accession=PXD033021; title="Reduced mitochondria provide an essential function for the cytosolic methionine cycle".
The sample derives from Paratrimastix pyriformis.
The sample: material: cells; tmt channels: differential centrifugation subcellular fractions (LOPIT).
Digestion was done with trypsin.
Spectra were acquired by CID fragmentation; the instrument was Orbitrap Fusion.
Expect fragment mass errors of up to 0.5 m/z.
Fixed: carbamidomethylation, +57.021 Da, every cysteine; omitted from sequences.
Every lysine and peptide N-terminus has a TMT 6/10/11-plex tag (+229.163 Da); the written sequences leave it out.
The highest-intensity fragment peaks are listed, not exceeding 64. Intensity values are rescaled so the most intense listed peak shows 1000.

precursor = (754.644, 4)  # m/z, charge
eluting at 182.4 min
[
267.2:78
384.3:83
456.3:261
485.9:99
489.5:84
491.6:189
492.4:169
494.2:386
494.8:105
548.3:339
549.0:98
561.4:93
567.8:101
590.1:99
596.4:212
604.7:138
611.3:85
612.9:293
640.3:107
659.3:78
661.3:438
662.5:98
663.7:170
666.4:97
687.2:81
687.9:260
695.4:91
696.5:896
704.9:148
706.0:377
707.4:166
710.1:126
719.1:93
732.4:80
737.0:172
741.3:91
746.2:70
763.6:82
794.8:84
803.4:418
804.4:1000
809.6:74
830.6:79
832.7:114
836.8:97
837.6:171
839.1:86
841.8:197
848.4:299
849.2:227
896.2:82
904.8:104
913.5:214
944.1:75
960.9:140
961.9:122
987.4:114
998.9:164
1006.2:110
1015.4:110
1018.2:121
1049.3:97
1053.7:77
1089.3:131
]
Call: AVDLLVAALEDATLAEGM[Oxidation]PQTASAEQR
Posterior probability: 90%
Lower-ranked matches: none close
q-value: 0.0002 | From protein: UBR-type domain-containing protein (PAPYR_8638, A0ABQ8UDN7) | Residues: 995-1021 | Taxon: Paratrimastix pyriformis | Measured neutral mass: 3014.547 Da
Peak labels:
494.2: y9^2
548.3: b9^2
567.8: y10^2
590.1: y5
596.4: y11^2
661.3: y6
696.5: y13^2
706.0: b12^2
803.4: y15^2
804.4: b14-H2O^2
839.1: y16^2
960.9: y18^2
987.4: y9
1006.2: b18-H2O^2